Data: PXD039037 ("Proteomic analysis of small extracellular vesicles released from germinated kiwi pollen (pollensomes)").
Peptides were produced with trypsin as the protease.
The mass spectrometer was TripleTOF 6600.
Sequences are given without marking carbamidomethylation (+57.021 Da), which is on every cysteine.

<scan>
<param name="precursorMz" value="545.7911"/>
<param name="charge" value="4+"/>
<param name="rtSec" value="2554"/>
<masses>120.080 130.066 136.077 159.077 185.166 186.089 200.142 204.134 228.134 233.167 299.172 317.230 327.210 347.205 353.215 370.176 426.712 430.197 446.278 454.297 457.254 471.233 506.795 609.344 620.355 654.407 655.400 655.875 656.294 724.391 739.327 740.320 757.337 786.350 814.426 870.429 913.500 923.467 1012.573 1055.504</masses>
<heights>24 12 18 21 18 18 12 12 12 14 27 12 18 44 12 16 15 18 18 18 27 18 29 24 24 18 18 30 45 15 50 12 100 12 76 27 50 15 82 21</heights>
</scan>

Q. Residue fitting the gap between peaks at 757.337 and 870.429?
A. Here the gap is 113.092, a match for leucine or isoleucine (L/I) with its residue mass of 113.084.

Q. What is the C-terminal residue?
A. K = lysine.

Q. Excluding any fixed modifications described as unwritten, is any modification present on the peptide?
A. No modifications to list.

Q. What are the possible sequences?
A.
1. DAKDPETLANLVVCSLHLGK 99%

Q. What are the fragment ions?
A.
159.08  a(2)
186.09  internal-AN
200.14  internal-AK
204.13  y(2)
228.13  internal-NL
299.17  internal-LAN
370.18  b(7)-H2O++
426.71  b(8)-H2O++
430.20  b(4)
457.25  y(8)++
471.23  b(9)++
506.80  y(9)++
620.36  y(11)++
654.41  y(6)
655.88  y(12)++
656.29  b(6)
739.33  b(7)-H2O
740.32  b(7)-NH3
757.34  b(7)
814.43  y(7)
870.43  b(8)
913.50  y(8)
923.47  b(17)-H2O++
1012.57  y(9)
1055.50  b(10)